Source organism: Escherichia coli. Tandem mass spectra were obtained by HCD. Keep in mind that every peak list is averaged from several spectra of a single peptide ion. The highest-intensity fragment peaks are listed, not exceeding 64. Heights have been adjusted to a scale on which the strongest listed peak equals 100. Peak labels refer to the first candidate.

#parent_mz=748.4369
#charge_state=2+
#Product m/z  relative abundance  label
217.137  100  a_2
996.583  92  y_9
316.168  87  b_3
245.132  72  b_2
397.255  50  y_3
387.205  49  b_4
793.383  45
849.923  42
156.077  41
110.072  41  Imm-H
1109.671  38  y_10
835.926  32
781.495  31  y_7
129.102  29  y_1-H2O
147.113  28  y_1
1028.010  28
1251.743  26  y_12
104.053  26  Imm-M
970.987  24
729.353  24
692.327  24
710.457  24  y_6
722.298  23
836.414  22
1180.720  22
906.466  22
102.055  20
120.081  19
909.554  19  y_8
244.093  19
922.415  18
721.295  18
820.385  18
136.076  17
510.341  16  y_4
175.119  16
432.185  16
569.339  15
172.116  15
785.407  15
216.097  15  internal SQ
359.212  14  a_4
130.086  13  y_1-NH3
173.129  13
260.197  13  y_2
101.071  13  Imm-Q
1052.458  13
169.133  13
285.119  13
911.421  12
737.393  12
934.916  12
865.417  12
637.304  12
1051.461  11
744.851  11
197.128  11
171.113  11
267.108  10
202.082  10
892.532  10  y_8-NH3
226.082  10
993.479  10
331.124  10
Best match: MLAALSQASLIHIK
P(correct): 99%
Competing matches: none found
PTMs: none
Elemental formula: C67H118N18O18S
Species: Escherichia coli
Residues whose order the peaks leave open: M1-L2, S9-L10